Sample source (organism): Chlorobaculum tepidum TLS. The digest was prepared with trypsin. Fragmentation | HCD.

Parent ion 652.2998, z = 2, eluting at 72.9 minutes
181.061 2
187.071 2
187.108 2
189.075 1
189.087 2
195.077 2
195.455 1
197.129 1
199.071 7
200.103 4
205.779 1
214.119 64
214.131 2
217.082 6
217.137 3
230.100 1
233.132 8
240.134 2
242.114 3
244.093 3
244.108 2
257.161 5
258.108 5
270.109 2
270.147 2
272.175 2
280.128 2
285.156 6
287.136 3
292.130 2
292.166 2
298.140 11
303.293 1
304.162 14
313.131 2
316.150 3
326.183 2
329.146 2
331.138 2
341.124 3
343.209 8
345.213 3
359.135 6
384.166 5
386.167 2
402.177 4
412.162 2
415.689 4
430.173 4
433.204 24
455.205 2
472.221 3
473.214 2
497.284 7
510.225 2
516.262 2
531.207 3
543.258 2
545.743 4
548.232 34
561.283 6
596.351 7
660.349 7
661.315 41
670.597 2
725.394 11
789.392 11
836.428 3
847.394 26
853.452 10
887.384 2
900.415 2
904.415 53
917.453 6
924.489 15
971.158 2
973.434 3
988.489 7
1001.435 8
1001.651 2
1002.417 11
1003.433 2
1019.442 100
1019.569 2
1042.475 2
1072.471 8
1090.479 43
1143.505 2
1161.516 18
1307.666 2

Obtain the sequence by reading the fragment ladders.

The precursor ion (m/z 652.2998, charge 2+) has a neutral mass of 1302.585 Da.

The y-ion series, read from the C-terminus, with a start of 19.018 (water plus a proton):
y2 304.162: +285.144 = possibly E + R, or V + W
y3 433.204: +129.042 = E
y4 548.232: +115.028 = D
y5 661.315: +113.083 = L/I
y6 847.394: +186.079 = W
y7 904.415: +57.021 = G
y8 1019.442: +115.027 = a gap consistent with D
y9 1090.479: +71.037 = A
y10 1161.516: +71.037 = A
What is left from the last y ion to MH+: 142.08 = a gap consistent with A + A

Beginning at a proton (1.007), read the b ions from the N-terminus:
b? 214.119: +213.112 = possibly G + R, or N + V
b? 285.156: +71.037 = A

Sequence with mass gaps: [gap 142.08]AA[gap 115.027]GWLDE[gap 285.144]. I and L are not distinguished.

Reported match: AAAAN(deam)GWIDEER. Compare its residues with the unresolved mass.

AA accounts for the 142.08 gap (calc. 142.074).
N(deam) accounts for the 115.027 gap (calc. 115.027).
ER accounts for the 285.144 gap (calc. 285.144).
Whole peptide: calculated 1302.584 Da, measured 1302.585.

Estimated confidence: very strong, 99%
Annotation:
  1019.442 y8
  214.119 b3
  904.415 y7
  1090.479 y9
  661.315 y5
  548.232 y4
  847.394 y6
  433.204 y3
  1161.516 y10
  304.162 y2
  1002.417 y8-17
  1001.435 y8-18
  1072.471 y9-18
  359.135 internal-N(deam)GW
  285.156 b4
  257.161 a4
  258.108 internal-AAN(deam)
  415.689 y6-17^2
  545.743 y9^2
  430.173 internal-AN(deam)GW
  244.093 internal-AN(deam)G
  531.207 y4-17
  287.136 y2-17
  472.221 internal-N(deam)GWI
  510.225 y8^2
  244.108 internal-GW
  187.071 internal-AN(deam)
  329.146 internal-AAAN(deam)
  1143.505 y10-18
  887.384 y7-17